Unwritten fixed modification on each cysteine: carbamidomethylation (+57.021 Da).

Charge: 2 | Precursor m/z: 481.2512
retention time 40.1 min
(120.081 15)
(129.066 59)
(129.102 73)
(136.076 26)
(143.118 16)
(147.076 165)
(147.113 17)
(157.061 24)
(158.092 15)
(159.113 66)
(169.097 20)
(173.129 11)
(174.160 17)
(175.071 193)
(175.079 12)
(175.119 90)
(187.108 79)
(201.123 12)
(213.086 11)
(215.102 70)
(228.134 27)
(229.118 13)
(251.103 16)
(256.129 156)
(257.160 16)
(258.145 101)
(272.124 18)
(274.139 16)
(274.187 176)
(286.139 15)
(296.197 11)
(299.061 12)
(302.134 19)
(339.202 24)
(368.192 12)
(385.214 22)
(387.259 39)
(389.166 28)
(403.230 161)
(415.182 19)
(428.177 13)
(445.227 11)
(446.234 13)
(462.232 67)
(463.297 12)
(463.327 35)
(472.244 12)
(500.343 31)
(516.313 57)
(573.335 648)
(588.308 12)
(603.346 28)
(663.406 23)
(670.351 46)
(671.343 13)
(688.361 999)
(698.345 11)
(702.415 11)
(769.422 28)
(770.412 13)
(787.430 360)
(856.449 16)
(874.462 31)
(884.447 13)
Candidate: SSVDGIEVR (prob. 99%)
Monoisotopic mass: 960.4876 Da | Precursor mass error: +0.2 ppm | Share of listed intensity explained: 81% | Bonds covered: 8 of 8 | Measured neutral mass: 960.488 Da
Peak labels: y1 175.119, y2 274.187, y3 403.230, y4 516.313, y5 573.335, y6 688.361, y7 787.430, y8 874.462, b2 175.071, b3 274.139, b4 389.166, y1-NH3 158.092, y2-NH3 257.160, y6-H2O 670.351, y7-H2O 769.422, y8-H2O 856.449, b2-H2O 157.061, b3-H2O 256.129, b5-H2O 428.177, a2 147.076, p-H2O++ 472.244, internal-SV-CO 159.113, internal-SV-H2O 169.097, internal-SV 187.108, internal-EV-CO 201.123, internal-VD 215.102, internal-EV 229.118, internal-VDG 272.124, internal-DGI 286.139, internal-SVD 302.134, internal-DGIE 415.182

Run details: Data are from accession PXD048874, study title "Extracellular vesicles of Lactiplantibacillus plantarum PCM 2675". Proteins carried in extracellular vesicles of the probiotic Lactiplantibacillus plantarum PCM 2675 were identified by shotgun proteomics. Vesicles were isolated from cells grown on MRS agar, and two biological replicates were analysed; there is no comparison group in this dataset. Conditions of this sample: organism: Lactiplantibacillus plantarum; strain: PCM 2675; material: extracellular vesicles; medium: MRS agar. The proteins underwent trypsin digestion. Run on Q Exactive HF.